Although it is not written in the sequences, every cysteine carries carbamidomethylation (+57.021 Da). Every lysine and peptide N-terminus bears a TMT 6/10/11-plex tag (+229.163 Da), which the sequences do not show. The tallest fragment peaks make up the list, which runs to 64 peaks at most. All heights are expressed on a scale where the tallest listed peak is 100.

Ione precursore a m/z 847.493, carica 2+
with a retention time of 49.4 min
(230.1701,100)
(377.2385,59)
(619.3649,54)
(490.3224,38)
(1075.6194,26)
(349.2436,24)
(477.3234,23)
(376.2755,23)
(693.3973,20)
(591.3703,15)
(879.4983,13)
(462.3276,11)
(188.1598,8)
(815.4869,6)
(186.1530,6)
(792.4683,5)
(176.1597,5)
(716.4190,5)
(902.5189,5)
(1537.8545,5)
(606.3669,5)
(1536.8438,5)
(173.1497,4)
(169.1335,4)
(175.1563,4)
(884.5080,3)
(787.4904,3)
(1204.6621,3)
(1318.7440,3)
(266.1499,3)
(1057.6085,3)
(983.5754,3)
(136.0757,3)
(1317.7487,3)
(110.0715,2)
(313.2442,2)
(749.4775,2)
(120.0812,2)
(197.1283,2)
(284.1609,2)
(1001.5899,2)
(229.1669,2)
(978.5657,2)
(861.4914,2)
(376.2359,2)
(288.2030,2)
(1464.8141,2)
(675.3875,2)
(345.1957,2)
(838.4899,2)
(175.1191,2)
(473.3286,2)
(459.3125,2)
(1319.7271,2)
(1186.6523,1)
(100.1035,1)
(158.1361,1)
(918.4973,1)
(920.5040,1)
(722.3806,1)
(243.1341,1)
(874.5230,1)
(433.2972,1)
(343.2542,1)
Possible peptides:
1. FLEPVSVSETK (firm, 99%)
Molecular formula: C72[13C]8H130N14[15N]2O23
Calculated mass: 1692.9704 Da
Share of listed intensity explained: 87%
Protein match: Archaemetzincin-2 (Amz2, Q400C8)
Residues: 126-136
Species: Mus musculus
Precursor neutral mass: 1692.971 Da
Stretches of unproven order: none
Peak assignments: 376.2755 = y1 | 477.3234 = y2 | 606.3669 = y3 | 693.3973 = y4 | 792.4683 = y5 | 879.4983 = y6 | 978.5657 = y7 | 1075.6194 = y8 | 1204.6621 = y9 | 1317.7487 = y10 | 377.2385 = b1 | 490.3224 = b2 | 619.3649 = b3 | 716.4190 = b4 | 815.4869 = b5 | 902.5189 = b6 | 1001.5899 = b7 | 459.3125 = y2-H2O | 675.3875 = y4-H2O | 861.4914 = y6-H2O | 1057.6085 = y8-H2O | 1186.6523 = y9-H2O | 884.5080 = b6-H2O | 983.5754 = b7-H2O | 349.2436 = a1 | 462.3276 = a2 | 591.3703 = a3 | 787.4904 = a5 | 874.5230 = a6 | 838.4899 = prec-H2O²⁺ | 169.1335 = internal PV-CO | 197.1283 = internal PV | 243.1341 = internal LE | 266.1499 = internal PVS-H2O | 284.1609 = internal PVS | 120.0812 = immonium F | 230.1701 = whole tag | 1318.7440 = y10 13C

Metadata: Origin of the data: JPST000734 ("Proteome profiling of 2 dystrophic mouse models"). This one is from Mus musculus. Conditions of this sample: strain: C57BL/6 background; material: tibialis anterior muscle; health: mixed: healthy and Duchenne muscular dystrophy models; multiplexed genotypes: wild type, mdx, mdx52 (3 mice each); fraction: IEF fraction 53. The digesting enzyme was trypsin. Fragment spectra were generated by HCD and measured on Q Exactive.